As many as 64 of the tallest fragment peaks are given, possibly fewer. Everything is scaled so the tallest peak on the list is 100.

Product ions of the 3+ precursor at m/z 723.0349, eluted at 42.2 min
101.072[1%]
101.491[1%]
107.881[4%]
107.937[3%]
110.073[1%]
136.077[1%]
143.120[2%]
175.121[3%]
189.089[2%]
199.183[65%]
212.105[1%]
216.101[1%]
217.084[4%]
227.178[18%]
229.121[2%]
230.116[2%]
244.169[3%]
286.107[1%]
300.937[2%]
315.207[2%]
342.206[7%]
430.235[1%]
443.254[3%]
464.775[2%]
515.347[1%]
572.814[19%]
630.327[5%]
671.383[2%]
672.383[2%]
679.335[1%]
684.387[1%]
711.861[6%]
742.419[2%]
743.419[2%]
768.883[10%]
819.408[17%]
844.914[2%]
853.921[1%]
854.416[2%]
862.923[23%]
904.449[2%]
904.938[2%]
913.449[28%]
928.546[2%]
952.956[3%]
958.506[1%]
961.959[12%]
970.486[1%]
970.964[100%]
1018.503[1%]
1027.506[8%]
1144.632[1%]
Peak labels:
mz,ion
136.08,imm Y
175.12,y1
189.09,internal-TS
199.18,a2
216.10,internal-TN
217.08,internal-DT
227.18,b2
229.12,internal-ID
342.21,b3
443.25,b4
464.78,y9++
515.35,y4
572.81,y11++
630.33,y12++
684.39,y6-NH3
711.86,y13++
768.88,y14++
819.41,y15++
853.92,y16-H2O++
854.42,y16-NH3++
862.92,y16++
904.45,y17-H2O++
904.94,y17-NH3++
913.45,y17++
928.55,y9
961.96,y18-H2O++
970.96,y18++
1018.50,y19-H2O++
1027.51,y19++
Candidates:
- LIDTSTNYDSEGAVGEAIRR, very high, 99%
Molecular formula: C90H147N27O35 | Theoretical neutral mass: 2166.0553 Da | Bonds covered: 12 of 19 | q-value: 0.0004 | Precursor neutral mass: 2166.083 Da | Order taken from the database: S10-E11, G12-E16, A17-R19

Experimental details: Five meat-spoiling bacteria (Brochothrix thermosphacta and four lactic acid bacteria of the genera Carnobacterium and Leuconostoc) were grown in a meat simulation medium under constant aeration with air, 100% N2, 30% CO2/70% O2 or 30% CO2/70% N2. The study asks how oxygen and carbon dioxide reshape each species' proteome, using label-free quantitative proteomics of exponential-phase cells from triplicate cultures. Sample details: material: bacterial cells; medium: meat simulation medium; time: exponential growth phase. Digest: trypsin. Fragmentation: HCD; instrument: Q Exactive HF-X.